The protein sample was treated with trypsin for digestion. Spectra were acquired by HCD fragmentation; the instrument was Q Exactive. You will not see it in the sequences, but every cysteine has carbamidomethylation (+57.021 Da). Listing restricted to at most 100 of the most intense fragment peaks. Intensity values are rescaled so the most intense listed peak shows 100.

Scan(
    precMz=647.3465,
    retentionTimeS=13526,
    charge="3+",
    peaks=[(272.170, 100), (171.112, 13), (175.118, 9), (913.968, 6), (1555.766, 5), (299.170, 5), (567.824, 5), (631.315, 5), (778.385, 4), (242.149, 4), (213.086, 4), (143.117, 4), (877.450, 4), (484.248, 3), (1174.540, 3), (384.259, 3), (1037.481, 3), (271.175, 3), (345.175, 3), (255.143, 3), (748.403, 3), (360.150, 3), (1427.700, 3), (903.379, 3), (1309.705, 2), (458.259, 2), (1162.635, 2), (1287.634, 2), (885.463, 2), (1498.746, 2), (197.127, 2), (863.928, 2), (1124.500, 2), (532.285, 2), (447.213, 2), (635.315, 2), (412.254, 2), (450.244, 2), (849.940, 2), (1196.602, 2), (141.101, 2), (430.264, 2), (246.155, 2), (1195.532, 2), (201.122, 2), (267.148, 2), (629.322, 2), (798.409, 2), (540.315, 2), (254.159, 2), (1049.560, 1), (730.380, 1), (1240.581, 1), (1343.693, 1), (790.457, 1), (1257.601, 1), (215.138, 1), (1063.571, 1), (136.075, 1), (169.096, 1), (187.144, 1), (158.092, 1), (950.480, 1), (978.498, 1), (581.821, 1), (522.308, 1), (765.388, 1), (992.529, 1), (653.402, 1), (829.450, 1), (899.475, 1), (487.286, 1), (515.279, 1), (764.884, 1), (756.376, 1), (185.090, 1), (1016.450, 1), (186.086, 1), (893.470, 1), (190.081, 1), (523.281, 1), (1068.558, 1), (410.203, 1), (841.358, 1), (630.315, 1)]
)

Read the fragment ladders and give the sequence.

The precursor has m/z 647.3465 and charge 3+, which gives a neutral mass of 1939.018 Da.

From a start of water plus a proton (19.018), the y ions read from the C-terminal end:
y1 175.118: +156.100 = R
y2 272.170: +97.052 = P
y4 484.248: +212.078 = a mass that would fit D + P
y5 631.315: +147.067 = F
y6 778.385: +147.070 = F
y7 877.450: +99.065 = V
y8 1037.481: +160.031 = C(+57.02)
y9 1174.540: +137.059 = H
y10 1287.634: +113.094 = L/I
From the last y ion to the intact peptide (MH+): 652.39 = unidentified residues

Start at 1.007 (a proton) and follow the b series from the N-terminus:
b2 171.112: +170.105 = a mass that would fit A + V, or G + L/I
b3 242.149: +71.037 = A
b4 299.170: +57.021 = G
b5 412.254: +113.084 = L/I
b6 540.315: +128.061 = Q
b? 1063.571: +523.256 = unidentified residues
b? 1162.635: +99.064 = V
b? 1309.705: +147.070 = F

b 540.315 plus y 1287.634 differs from the neutral mass plus two protons by 113.08 = L/I

From these steps alone: <170.105>AGLQLLHCVFF<212.078>PR. L = Leu or Ile.

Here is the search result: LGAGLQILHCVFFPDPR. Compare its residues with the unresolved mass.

170.105: LG, 170.106 by calculation
212.078: PD, 212.080 by calculation
Its calculated mass is 1939.014 Da, and the precursor gives 1939.018.

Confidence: 99%
Fragment annotation: {"y(1) +R": 175.118, "y(2) +P": 272.170, "y(4) +PD": 484.248, "y(5) +F": 631.315, "y(6) +F": 778.385, "y(7) +V": 877.450, "y(8) +C": 1037.481, "y(9) +H": 1174.540, "y(10) +L": 1287.634, "y(12)^2+ +QI": 764.884, "y(14)^2+ +GL": 849.940, "y(15)^2+ +A": 885.463, "y(16)^2+ +G": 913.968, "b(2) +LG": 171.112, "b(3) +A": 242.149, "b(4) +G": 299.170, "b(5) +L": 412.254, "b(6) +Q": 540.315, "b(10)": 1063.571, "b(10)^2+": 532.285, "b(11) +V": 1162.635, "b(11)^2+": 581.821, "b(12) +F": 1309.705, "y(1)-NH3": 158.092, "y(2)-H2O": 254.159, "y(2)-NH3": 255.143, "y(10)-H2O^2+": 635.315, "y(12)-NH3^2+": 756.376, "b(6)-NH3": 523.281, "a(2)": 143.117, "a(4)": 271.175, "a(5)": 384.259, "internal PD-CO": 185.090, "internal GAG": 186.086, "internal PD": 213.086, "y(12)^2+ isotope": 765.388}